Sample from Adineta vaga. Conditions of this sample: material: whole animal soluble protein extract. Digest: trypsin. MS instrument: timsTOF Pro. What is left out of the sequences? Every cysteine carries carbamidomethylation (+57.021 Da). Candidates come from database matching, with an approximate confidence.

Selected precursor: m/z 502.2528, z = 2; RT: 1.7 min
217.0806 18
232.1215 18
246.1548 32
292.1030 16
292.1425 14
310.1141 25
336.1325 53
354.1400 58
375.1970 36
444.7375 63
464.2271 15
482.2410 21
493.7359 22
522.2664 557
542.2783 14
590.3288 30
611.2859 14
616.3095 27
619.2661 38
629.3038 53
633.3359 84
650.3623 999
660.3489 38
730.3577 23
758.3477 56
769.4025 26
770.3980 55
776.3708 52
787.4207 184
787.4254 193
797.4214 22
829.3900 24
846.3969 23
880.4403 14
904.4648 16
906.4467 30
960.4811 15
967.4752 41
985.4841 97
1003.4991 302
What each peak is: 650.3623 is y5, 522.2664 is y4, 1003.4991 is parent, 787.4207 is y6, 633.3359 is y5-NH3, 444.7375 is y7^2, 354.1400 is b3, 758.3477 is b6, 770.3980 is y6-NH3, 336.1325 is b3-H2O, 629.3038 is b5, 375.1970 is y3, 246.1548 is y2, 769.4025 is y6-H2O, 829.3900 is b7, 493.7359 is parent-NH3^2, 482.2410 is b4, 217.0806 is b2, 464.2271 is b4-H2O, 611.2859 is b5-H2O
Putative peptide: DTHKFEAR
Confidence in the match: high, 99%
Mods: none | Chemical formula: C43H66N14O14 | Observed mass: 1002.491 Da | Order taken from the database: none